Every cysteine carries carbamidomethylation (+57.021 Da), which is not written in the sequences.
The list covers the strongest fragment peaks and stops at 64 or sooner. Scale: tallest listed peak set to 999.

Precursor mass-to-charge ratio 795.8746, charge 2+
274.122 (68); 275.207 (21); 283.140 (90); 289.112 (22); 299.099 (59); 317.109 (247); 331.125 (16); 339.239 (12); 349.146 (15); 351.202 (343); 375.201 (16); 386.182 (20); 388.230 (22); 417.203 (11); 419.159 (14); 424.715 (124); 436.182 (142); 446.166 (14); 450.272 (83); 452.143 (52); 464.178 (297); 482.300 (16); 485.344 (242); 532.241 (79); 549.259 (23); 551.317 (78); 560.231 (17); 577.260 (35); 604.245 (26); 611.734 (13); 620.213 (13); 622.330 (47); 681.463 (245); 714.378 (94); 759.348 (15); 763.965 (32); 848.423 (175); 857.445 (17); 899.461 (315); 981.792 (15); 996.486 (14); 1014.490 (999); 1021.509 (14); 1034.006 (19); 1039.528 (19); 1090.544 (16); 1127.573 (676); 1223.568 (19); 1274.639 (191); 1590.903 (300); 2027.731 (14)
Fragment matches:
y3 +FGK	351.202
y4 +V	450.272
y5 +T	551.317
y6 +Y	714.378
y8 +GQ	899.461
y9 +D	1014.490
y10 +L	1127.573
y11 +F	1274.639
b3 +DSN	317.109
b4 +F	464.178
b5 +L	577.260
y9-H2O	996.486
b3-H2O	299.099
b4-H2O	446.166
b5-NH3	560.231
a3	289.112
a4	436.182
internal-NFL	375.201
Proposed sequence: DSNFLDGQYTVFGK
Certainty: confident, 99%
Mods: none; Chemical formula: C72H103N17O24; Mass error: -1.0 ppm; Matched intensity: 67%; Protein's organism: Nitrososphaera viennensis

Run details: Sample: Nitrososphaera viennensis EN76. Experimental condition: strain: EN76; material: cells; treatment: copper limitation (TETA chelator); time: 13 days; extract: TRIzol protein extract. Digest: trypsin. The measurements were made on Q Exactive Plus. Charge deconvolution was applied to those fragments whose charge was readable.